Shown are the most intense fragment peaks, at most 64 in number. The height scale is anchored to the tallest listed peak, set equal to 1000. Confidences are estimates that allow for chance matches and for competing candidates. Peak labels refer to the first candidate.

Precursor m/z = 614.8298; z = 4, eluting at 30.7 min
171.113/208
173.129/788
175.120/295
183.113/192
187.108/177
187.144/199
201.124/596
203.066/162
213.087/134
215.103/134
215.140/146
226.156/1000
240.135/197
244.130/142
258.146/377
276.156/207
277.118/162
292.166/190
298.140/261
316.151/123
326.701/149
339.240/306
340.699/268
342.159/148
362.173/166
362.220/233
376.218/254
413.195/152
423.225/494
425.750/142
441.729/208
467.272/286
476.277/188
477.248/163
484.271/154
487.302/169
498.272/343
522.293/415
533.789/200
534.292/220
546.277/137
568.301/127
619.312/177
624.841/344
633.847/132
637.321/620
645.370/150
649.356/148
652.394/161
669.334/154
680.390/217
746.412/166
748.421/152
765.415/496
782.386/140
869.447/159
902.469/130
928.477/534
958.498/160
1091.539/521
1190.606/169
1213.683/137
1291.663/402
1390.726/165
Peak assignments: y2 +EK 276.16; y3 +F 423.23; y4 +V 522.29; y5 +D 637.32; y6 +K 765.42; y7 +Y 928.48; y8 +Y 1091.54; y8(2+) 546.28; y9 +V 1190.61; y10 +T 1291.66; y11 +V 1390.73; y16(2+) 958.50; b2 +IS 201.12; b3 +D 316.15; b9(2+) 498.27; b10(2+) +A 533.79; b12(2+) +VT 633.85; y2-18 258.15; y5-18 619.31; b2-18 183.11; b3-18 298.14; b12-18(2+) 624.84; a2 173.13; internal AV 171.11; internal DV-28 187.11; internal SD 203.07; internal DP 213.09; internal DV 215.10; internal PK 226.16; internal KD 244.13; internal FE 277.12; internal YK 292.17; internal PKI 339.24; internal FGH 342.16; internal DVF 362.17; internal FGHA 413.20; internal PKIFGH 680.39; b10(2+) iso1 534.29
Call: ISDPKIFGHAVTVYYKDVFEK (prob. 99%)
Modified residues: none; Molecular formula: C117H174N26O32; Calculated mass: 2455.2787 Da; Precursor error: +4.6 ppm; Matched intensity: 71%; Backbone bonds with an ion: 14 of 20; Protein match: Isocitrate dehydrogenase [NADP] (idh, A0A0K2G8E9); Location: 262-282; Precursor neutral mass: 2455.290 Da; Residues the ladder does not order: I1-S2, P4-K5, I6-H9, E20-K21

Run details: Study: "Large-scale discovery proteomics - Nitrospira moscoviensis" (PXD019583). Origin (species): Nitrospira moscoviensis. Sample conditions: strain: M-1; genome: NZ_CP011801.1; material: cells; medium: NOB mineral salts medium with nitrite; setting: membrane bioreactor, steady state; extract: membrane protein fraction (DDM solubilised). Proteins were digested with trypsin. Tandem mass spectra were obtained on Q Exactive.